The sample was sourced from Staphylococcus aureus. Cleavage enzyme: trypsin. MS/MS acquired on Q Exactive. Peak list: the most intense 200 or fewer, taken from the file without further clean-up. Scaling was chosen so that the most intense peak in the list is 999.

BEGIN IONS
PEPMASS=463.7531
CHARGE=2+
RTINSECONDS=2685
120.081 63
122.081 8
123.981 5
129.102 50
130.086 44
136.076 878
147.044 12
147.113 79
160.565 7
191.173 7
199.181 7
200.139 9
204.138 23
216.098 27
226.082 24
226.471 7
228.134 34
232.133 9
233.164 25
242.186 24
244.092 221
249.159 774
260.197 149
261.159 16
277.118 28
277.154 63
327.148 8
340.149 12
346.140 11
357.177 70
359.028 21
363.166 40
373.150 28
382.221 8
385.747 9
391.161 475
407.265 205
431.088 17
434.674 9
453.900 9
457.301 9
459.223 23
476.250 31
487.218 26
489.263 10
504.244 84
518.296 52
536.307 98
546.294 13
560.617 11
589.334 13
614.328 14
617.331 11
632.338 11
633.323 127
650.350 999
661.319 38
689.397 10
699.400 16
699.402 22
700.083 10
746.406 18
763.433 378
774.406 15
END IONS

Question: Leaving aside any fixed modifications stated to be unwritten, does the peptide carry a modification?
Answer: None.

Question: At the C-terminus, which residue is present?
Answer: Lysine, symbol K.

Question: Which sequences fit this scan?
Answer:
1. YINEFLK (95%)

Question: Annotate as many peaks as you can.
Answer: [(147.11, "y1"), (260.20, "y2"), (407.27, "y3"), (536.31, "y4"), (650.35, "y5"), (763.43, "y6"), (382.22, "y6++"), (277.15, "b2"), (129.10, "y1-H2O"), (130.09, "y1-NH3"), (242.19, "y2-H2O"), (518.30, "y4-H2O"), (632.34, "y5-H2O"), (633.32, "y5-NH3"), (746.41, "y6-NH3"), (249.16, "a2"), (200.14, "internal-IN-CO"), (216.10, "internal-NE-CO"), (226.08, "internal-NE-H2O"), (228.13, "internal-IN"), (233.16, "internal-FL-CO"), (244.09, "internal-NE"), (261.16, "internal-FL"), (277.12, "internal-EF"), (357.18, "internal-INE"), (373.15, "internal-NEF-H2O"), (391.16, "internal-NEF"), (504.24, "internal-INEF"), (120.08, "imm F"), (136.08, "imm Y")]

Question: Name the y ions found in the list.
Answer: y1, y2, y3, y4, y5 and y6.

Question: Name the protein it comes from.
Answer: Oligopeptidase F (SAV1000, A0A0H3JQU5), residues 552 to 558; number of other genes with the same peptide: 19.

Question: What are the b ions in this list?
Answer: b2.